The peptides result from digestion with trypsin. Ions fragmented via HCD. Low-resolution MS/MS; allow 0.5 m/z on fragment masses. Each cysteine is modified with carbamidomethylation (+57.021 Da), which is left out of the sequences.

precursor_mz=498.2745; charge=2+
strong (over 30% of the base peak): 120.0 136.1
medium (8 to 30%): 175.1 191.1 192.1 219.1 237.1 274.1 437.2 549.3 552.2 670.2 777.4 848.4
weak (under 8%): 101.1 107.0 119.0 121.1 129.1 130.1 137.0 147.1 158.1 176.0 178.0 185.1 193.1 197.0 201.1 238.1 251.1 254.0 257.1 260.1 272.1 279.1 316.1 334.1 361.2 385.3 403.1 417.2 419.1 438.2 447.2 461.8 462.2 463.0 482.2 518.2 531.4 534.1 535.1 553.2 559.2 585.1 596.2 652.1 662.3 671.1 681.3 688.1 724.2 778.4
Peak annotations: 147.1 -> y1 +K; 260.1 -> y2 +L; 361.2 -> y3 +T; 462.2 -> y4 +T; 549.3 -> y5 +S; 662.3 -> y6 +L; 777.4 -> y7 +D; 848.4 -> y8 +A; 219.1 -> b2 +FA; 334.1 -> b3 +D; 447.2 -> b4 +L; 534.1 -> b5 +S; 129.1 -> y1-H2O; 130.1 -> y1-NH3; 531.4 -> y5-H2O; 201.1 -> b2-H2O; 316.1 -> b3-H2O; 191.1 -> a2; 778.4 -> y7 13C
Candidates, best first:
- FADLSTTLK | 0.99
Elemental formula: C45H74N10O15
Monoisotopic mass: 994.5335 Da
Intensity explained: 23%
Precursor neutral mass: 994.534 Da
Order taken from the database: none